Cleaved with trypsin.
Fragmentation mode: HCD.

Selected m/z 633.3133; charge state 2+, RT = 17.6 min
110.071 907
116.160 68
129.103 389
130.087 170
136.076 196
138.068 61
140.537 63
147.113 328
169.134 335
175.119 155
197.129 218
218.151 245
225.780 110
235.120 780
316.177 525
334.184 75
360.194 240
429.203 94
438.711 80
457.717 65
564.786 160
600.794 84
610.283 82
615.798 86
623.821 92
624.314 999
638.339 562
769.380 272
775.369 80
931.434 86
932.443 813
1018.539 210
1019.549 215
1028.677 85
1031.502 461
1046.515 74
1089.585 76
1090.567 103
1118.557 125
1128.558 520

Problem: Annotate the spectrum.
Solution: 110.071 [immonium H]; 136.076 [immonium Y]; 169.134 [internal-PV-CO]; 175.119 [y(1)]; 197.129 [internal-PV]; 235.120 [b(2)]; 316.177 [b(3)-H2O]; 360.194 [internal-PVY]; 457.717 [y(8)-H2O 2+]; 564.786 [y(10) 2+]; 610.283 [b(5)-H2O]; 624.314 [p-H2O 2+]; 638.339 [y(6)]; 769.380 [y(7)]; 932.443 [y(8)]; 1031.502 [y(9)]; 1128.558 [y(10)]

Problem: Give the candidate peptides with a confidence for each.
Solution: HPVYMPHTAGR
How sure: firm

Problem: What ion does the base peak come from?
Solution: The signal at m/z 624.314 is annotated p-H2O 2+: the whole peptide after loss of water.